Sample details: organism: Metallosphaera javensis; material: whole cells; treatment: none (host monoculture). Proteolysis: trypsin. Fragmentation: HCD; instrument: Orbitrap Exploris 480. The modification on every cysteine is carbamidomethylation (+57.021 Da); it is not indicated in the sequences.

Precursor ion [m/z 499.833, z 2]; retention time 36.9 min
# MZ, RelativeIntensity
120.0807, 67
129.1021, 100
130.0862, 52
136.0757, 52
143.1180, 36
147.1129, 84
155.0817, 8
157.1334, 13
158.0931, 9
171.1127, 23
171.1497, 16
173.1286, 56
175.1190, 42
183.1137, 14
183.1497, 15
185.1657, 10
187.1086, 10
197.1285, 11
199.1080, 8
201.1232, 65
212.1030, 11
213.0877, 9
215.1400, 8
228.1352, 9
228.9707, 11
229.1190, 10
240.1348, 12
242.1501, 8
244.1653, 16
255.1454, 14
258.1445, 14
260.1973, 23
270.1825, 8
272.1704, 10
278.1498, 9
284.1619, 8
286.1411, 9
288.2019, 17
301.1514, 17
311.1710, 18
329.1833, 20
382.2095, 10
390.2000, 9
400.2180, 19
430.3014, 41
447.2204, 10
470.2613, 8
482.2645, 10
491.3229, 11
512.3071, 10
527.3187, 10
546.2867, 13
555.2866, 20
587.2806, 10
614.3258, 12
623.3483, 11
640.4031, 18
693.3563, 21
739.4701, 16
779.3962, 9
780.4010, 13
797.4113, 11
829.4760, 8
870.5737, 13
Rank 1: KGDILIVIK - 0.99
PTMs: none
Share of listed intensity explained: 28%
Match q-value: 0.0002
Observed mass: 997.651 Da
Interpreted peaks: 147.1129 y1, 260.1973 y2, 870.5737 y8, 301.1514 b3, 527.3187 b5, 640.4031 b6, 739.4701 b7, 129.1021 y1-18, 130.0862 y1-17, 199.1080 b4-17^2+, 491.3229 precursor-17^2+